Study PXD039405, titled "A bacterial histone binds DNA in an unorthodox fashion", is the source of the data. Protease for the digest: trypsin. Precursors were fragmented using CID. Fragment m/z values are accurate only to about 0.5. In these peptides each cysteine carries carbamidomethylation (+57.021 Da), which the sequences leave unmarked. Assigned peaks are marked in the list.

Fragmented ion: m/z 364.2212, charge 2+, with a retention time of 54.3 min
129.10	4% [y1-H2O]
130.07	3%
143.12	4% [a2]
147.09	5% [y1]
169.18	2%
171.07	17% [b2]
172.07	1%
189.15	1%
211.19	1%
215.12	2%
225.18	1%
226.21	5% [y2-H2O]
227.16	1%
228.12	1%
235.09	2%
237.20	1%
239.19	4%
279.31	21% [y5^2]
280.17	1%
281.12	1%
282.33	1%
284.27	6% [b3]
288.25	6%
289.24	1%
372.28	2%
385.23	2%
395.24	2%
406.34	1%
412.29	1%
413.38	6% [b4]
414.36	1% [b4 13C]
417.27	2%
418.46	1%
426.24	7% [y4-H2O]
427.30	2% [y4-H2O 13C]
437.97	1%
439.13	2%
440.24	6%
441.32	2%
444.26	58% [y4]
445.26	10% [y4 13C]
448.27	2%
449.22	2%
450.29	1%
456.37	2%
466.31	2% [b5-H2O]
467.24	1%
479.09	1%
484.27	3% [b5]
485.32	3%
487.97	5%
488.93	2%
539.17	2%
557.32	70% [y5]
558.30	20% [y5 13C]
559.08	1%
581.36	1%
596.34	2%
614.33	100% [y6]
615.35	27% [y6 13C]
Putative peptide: LGIEAPK (99%)
Molecular formula: C33H58N8O10
Calculated mass: 726.4276 Da
Explained intensity: 83%
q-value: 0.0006
Source protein: Translational regulator CsrA (csrA, A0A1Z3NBQ1)
Species: Bdellovibrio bacteriovorus